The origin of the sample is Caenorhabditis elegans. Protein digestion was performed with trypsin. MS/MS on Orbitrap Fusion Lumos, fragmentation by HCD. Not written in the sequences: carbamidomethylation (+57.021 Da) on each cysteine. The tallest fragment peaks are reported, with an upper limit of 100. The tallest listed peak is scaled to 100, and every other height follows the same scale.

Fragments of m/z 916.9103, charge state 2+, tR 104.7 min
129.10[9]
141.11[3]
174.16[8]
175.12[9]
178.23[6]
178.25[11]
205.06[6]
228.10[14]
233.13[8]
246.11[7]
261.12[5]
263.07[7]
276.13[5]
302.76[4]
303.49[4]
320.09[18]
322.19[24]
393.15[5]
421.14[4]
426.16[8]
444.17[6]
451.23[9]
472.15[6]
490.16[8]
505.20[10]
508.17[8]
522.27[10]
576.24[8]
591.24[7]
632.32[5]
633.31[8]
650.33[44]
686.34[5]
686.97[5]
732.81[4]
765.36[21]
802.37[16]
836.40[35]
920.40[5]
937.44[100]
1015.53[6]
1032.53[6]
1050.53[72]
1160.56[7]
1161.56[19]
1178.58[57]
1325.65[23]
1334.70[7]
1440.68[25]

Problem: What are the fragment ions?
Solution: 175.12 [y1+], 322.19 [y2+], 451.23 [y3+], 522.27 [y4+], 650.33 [y5+], 765.36 [y6+], 836.40 [y7+], 937.44 [y8+], 1050.53 [y9+], 1178.58 [y10+], 1325.65 [y11+], 1440.68 [y12+], 246.11 [b3+], 393.15 [b4+], 508.17 [b5+], 632.32 [y5-H2O+], 633.31 [y5-NH3+], 1161.56 [y10-NH3+], 228.10 [b3-H2O+], 490.16 [b5-H2O+], 591.24 [b6-CH4SO+], 205.06 [int(GM[+15.9949])], 263.07 [int(M[+15.9949]D)], 276.13 [int(FQ)], 320.09 [int(GM[+15.9949]D)], 421.14 [int(TGM[+15.9949]D)]

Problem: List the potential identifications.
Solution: STGM[+15.9949]DFQLTADQAEFR
Match probability: 99%
Other candidates: -